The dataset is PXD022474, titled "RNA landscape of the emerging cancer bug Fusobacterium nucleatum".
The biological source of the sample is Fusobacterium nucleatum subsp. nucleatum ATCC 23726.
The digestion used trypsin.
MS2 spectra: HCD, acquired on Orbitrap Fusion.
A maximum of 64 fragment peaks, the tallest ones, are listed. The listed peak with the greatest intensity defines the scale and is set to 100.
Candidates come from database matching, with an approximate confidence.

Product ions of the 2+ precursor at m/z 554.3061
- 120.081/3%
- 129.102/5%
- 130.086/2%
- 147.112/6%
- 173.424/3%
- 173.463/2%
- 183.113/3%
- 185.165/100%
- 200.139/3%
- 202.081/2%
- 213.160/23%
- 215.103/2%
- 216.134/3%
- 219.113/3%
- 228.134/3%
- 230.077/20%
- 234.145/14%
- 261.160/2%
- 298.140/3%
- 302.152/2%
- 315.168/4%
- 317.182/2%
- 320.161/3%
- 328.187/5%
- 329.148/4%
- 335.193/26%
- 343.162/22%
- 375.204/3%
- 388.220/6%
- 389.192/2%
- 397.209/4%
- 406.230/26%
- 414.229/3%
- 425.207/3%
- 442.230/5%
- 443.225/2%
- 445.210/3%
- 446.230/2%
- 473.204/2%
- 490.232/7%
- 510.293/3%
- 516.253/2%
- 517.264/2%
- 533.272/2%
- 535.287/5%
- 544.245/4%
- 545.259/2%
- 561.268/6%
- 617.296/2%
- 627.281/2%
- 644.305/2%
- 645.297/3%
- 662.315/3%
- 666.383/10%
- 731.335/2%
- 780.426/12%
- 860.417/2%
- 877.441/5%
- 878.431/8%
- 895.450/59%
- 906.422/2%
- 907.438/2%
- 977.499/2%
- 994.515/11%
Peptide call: LVDNIFATSK
ID confidence: 99%
Modifications: none | Calculated mass: 1106.5972 Da | Precursor mass error: +0.4 ppm | Intensity explained: 85% | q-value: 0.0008 | Precursor neutral mass: 1106.598 Da | Residues the ladder does not order: I5-F6
What each peak is: {"147.112": "y1", "234.145": "y2", "335.193": "y3", "406.230": "y4", "666.383": "y6", "780.426": "y7", "895.450": "y8", "994.515": "y9", "213.160": "b2", "328.187": "b3", "442.230": "b4", "129.102": "y1-H2O", "130.086": "y1-NH3", "216.134": "y2-H2O", "317.182": "y3-H2O", "388.220": "y4-H2O", "535.287": "y5-H2O", "877.441": "y8-H2O", "878.431": "y8-NH3", "977.499": "y9-NH3", "425.207": "b4-NH3", "185.165": "a2", "200.139": "internal NI-CO", "202.081": "internal DN-CO", "215.103": "internal VD", "219.113": "internal FA", "228.134": "internal NI", "230.077": "internal DN", "261.160": "internal IF", "302.152": "internal FAT-H2O", "320.161": "internal FAT", "329.148": "internal VDN", "343.162": "internal DNI", "375.204": "internal NIF", "490.232": "internal DNIF", "120.081": "immonium F"}